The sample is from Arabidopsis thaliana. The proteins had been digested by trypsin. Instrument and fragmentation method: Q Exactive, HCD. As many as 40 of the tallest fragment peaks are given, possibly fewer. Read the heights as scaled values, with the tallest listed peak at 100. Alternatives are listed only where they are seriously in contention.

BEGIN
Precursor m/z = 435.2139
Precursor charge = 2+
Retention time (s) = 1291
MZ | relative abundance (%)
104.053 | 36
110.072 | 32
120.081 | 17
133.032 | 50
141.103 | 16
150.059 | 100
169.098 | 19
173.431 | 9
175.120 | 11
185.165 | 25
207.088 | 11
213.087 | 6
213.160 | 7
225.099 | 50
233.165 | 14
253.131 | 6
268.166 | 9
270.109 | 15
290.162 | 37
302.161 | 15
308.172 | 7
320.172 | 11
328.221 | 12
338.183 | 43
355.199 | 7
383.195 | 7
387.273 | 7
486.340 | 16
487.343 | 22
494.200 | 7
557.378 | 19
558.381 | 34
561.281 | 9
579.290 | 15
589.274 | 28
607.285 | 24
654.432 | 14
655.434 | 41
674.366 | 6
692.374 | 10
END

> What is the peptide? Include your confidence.
HSLPDGLM
ID confidence: 0.95

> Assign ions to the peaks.
104.053 [imm(M)]; 110.072 [imm(H)]; 150.059 [y1]; 207.088 [b2-H2O]; 213.087 [int PD]; 225.099 [b2]; 270.109 [int PDG]; 320.172 [b3-H2O]; 338.183 [b3]; 383.195 [int LPDG]; 579.290 [a6]; 589.274 [b6-H2O]; 607.285 [b6]

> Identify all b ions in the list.
b2, b3 and b6.

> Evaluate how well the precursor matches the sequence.
Theoretical m/z 435.2129; mass error +2.3 ppm.

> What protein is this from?
Adenosylhomocysteinase 1 (SAHH1, O23255), residues 246 to 253; the same sequence is also encoded elsewhere (other genes: 4).